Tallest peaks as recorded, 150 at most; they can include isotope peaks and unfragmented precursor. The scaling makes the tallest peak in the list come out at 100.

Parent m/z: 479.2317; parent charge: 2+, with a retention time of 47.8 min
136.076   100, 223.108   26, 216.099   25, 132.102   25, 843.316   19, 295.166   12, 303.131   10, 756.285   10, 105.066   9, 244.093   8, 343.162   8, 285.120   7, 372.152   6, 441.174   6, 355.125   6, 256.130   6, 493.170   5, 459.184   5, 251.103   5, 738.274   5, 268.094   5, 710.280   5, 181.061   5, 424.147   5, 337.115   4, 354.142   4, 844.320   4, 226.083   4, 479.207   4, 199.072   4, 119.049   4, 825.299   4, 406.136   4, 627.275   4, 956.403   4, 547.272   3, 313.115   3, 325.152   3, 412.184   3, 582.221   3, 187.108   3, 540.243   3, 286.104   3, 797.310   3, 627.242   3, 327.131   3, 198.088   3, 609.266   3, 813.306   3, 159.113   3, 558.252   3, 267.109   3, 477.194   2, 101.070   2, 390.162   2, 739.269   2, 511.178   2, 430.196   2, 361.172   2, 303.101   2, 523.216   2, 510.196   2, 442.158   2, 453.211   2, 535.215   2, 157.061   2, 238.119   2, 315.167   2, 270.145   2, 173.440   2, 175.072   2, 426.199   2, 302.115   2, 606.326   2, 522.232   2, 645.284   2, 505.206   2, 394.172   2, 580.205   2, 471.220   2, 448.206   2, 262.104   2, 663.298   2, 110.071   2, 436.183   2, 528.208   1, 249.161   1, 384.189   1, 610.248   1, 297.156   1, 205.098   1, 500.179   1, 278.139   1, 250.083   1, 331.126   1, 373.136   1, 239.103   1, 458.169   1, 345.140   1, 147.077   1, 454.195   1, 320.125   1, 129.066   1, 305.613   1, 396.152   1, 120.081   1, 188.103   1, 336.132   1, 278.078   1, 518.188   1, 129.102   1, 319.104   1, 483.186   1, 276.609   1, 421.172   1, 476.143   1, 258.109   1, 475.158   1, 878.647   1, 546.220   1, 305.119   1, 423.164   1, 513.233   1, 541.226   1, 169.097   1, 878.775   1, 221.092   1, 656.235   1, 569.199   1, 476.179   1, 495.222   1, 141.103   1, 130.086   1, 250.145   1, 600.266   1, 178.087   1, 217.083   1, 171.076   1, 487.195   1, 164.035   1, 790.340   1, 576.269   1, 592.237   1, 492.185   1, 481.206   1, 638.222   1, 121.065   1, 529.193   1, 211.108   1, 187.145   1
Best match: SQSSSVSYL [0.99]
Modified residues: none
Molecular formula: C40H64N10O17
Theoretical neutral mass: 956.4451 Da
Mass error: +3.9 ppm
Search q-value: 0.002
Observed mass: 956.449 Da
Stretches of unproven order: S1-Q2
Peak identities: 101.070 -> Imm-Q | 132.102 -> y1 | 136.076 -> Imm-Y | 147.077 -> internal-SS-CO | 157.061 -> internal-SS-H2O | 159.113 -> internal-SV-CO | 169.097 -> internal-SV-H2O | 175.072 -> internal-SS | 187.108 -> internal-SV | 188.103 -> a2 | 198.088 -> b2-H2O | 199.072 -> b2-NH3 | 216.099 -> b2 | 223.108 -> internal-SY-CO | 244.093 -> internal-SSS-H2O | 251.103 -> internal-SY | 262.104 -> internal-SSS | 285.120 -> b3-H2O | 286.104 -> b3-NH3 | 295.166 -> y2 | 303.131 -> b3 | 361.172 -> internal-SSSV | 372.152 -> b4-H2O | 373.136 -> b4-NH3 | 390.162 -> b4 | 459.184 -> b5-H2O | 477.194 -> b5 | 558.252 -> b6-H2O | 576.269 -> b6 | 645.284 -> b7-H2O | 663.298 -> b7

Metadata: The sample material stems from Homo sapiens. No digest: the peptides were measured without adding a protease. Which instrument? Orbitrap Fusion.